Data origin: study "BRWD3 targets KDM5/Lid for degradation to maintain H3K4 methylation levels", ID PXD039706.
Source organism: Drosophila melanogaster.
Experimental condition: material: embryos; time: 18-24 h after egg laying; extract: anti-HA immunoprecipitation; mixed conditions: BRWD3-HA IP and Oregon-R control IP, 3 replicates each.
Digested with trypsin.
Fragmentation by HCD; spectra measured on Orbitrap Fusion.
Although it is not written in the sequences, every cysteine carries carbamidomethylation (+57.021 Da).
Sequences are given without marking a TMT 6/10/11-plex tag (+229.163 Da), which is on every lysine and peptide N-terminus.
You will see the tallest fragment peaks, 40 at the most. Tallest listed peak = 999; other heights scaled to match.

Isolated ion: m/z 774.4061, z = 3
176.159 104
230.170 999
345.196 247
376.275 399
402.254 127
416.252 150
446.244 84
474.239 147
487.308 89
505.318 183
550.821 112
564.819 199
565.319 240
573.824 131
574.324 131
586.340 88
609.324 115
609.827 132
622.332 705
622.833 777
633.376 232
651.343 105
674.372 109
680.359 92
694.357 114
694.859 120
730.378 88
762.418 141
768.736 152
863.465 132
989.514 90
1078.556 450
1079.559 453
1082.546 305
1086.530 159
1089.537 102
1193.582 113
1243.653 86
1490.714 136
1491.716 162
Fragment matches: [(376.28, "y1 +K"), (505.32, "y2 +E"), (633.38, "y3 +Q"), (762.42, "y4 +E"), (863.47, "y5 +T"), (1078.56, "y8 +GSA"), (1193.58, "y9 +N(deam)"), (1490.71, "y12 +PAE"), (345.20, "b1 +D"), (474.24, "b2 +E"), (416.25, "b3++ +K"), (564.82, "b6++ +PAE"), (1243.65, "b7 +N(deam)"), (622.33, "b7++"), (694.36, "b9++ +GS"), (487.31, "y2-H2O"), (446.24, "a2"), (768.74, "precursor-NH3+++"), (230.17, "whole tag"), (565.32, "b6++ M+1"), (622.83, "b7++ M+1"), (694.86, "b9++ M+1"), (1079.56, "y8 M+1"), (1491.72, "y12 M+1")]
Potential peptides:
1. DEKPAEN(deam)GSATEQEK (prob. 99%)
Modifications: deamidation on N7; Elemental formula: C89[13C]12H164N21[15N]3O37; Monoisotopic mass: 2320.2003 Da; Intensity explained: 77%; Bonds covered: 11 of 14; Observed mass: 2320.196 Da